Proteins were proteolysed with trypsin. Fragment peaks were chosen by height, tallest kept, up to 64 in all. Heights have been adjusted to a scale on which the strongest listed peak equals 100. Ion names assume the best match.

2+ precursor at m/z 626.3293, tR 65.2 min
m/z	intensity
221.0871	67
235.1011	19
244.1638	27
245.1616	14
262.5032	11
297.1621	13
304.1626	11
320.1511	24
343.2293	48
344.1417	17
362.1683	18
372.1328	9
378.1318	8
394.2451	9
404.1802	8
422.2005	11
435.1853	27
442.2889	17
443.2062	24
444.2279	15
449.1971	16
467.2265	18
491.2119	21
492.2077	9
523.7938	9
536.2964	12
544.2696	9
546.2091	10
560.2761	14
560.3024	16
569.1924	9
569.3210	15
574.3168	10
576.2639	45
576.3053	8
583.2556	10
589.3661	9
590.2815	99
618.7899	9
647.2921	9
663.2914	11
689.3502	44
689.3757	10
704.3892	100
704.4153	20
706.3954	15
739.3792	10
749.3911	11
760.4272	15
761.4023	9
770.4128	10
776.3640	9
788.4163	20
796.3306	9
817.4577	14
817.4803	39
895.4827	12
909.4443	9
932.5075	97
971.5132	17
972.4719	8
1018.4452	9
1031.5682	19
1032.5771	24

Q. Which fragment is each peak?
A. y2 +PK = 244.1638; y3 +V = 343.2293; y5 +FV = 589.3661; y6 +D = 704.3892; y7 +L = 817.4803; y8 +D = 932.5075; y9 +V = 1031.5682; b2 +GY = 221.0871; b4 +VD = 435.1853; b6 +LD = 663.2914; b8 +FV = 909.4443; int. DLD = 344.1417; int. DFV = 362.1683; int. DLDF = 491.2119; y9 13C = 1032.5771

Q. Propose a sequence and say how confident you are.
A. GYVDLDFVVPK
Certainty: near certain, 99%
Competing matches: nothing close

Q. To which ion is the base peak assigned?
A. It is y6 at m/z 704.3892: the last 6 residues (DFVVPK), charge 1+.

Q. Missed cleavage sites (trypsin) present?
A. No.

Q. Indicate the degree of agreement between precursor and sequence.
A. The calculated m/z comes out at 626.3346, for an error of -8.5 ppm.

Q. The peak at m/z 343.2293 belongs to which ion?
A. Assignment for m/z 343.2293: y3, i.e. the last 3 residues (VPK), charge 1+.